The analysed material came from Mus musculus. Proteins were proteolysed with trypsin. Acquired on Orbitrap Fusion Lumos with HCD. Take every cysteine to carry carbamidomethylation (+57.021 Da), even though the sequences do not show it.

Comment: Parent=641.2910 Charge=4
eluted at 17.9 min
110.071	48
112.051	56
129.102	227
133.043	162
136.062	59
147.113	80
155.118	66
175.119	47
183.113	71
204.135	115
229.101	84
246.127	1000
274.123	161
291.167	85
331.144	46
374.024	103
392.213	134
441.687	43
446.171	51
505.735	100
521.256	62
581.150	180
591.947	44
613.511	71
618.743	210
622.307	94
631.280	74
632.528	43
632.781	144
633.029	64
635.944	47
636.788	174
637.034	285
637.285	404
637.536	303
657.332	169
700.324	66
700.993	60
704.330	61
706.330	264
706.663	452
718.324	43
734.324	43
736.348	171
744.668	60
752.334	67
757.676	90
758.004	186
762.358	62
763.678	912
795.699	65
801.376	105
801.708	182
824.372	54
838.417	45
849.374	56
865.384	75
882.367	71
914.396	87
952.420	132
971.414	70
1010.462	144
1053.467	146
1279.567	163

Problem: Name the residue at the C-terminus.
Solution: Lysine (K).

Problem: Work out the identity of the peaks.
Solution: y1 +K = 147.11, y2 +G = 204.14, y3 +S = 291.17, y4 +T = 392.21, y5 +E = 521.26, y6 +T = 622.31, y7 +N = 736.35, y8 +E = 865.38, y9 +S = 952.42, y10 +T = 1053.47, y12 +PE = 1279.57, y13²⁺ +K = 704.33, y19³⁺ = 706.33, y20³⁺ +D = 744.67, y21³⁺ +G = 763.68, y22³⁺ +L = 801.38, b2 +CL = 274.12, b3 +G = 331.14, b4 +D = 446.17, b15²⁺ = 849.37, b20³⁺ = 758.00, y1-H2O = 129.10, y12-H2O²⁺ = 631.28, a1 = 133.04, a2 = 246.13, precursor-H2O⁴⁺ = 636.79, precursor-NH3⁴⁺ = 637.03, imm. H = 110.07, precursor-NH3⁴⁺ iso1 = 637.29, precursor-NH3⁴⁺ iso2 = 637.54, y19³⁺ iso1 = 706.66, y22³⁺ iso1 = 801.71

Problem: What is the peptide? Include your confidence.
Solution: CLGDSRHEAEKPETSENTETSGK 99%

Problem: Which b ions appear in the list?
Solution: b2, b3, b4, b15 and b20.

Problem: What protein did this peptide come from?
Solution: LIM domain and actin-binding protein 1 (Lima1, Q9ERG0), residues 164 to 186.

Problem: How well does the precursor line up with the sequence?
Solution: The expected m/z is 641.2898, making the error +1.9 ppm.

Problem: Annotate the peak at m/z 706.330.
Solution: m/z 706.330 is due to y19³⁺, that is, the last 19 residues (SRHEAEKPETSENTETSGK), charge 3+.